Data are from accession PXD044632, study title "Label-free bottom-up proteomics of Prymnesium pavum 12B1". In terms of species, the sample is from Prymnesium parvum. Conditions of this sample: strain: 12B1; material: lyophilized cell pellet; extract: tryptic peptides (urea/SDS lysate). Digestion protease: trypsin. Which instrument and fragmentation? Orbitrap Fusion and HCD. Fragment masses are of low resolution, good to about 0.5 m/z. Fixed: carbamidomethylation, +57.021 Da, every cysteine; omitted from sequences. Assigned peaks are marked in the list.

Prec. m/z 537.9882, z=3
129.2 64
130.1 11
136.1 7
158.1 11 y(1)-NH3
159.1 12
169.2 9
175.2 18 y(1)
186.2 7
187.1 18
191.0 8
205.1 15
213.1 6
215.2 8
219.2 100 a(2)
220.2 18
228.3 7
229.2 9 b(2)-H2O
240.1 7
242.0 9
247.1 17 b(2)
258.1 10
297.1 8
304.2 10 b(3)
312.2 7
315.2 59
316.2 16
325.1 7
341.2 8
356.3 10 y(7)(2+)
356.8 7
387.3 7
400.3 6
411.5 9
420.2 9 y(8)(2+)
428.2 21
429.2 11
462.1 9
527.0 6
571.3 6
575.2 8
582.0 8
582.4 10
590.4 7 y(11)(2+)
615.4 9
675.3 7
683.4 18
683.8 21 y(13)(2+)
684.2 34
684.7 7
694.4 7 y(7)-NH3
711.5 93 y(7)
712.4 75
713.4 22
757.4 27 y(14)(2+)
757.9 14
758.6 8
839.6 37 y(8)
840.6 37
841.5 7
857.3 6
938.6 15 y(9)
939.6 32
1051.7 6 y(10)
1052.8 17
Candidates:
- VFGEQLVKPGGIIVR: 0.99
Elemental formula: C75H126N20O19; Calculated monoisotopic mass: 1610.9508 Da; Precursor error: -5.0 ppm; Explained intensity: 36%; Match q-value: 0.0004; From protein: Large ribosomal subunit protein bL27c (AB1Y20_014305, A0AB34IEK9); Location: 56-70; Organism: Prymnesium parvum; Measured neutral mass: 1610.943 Da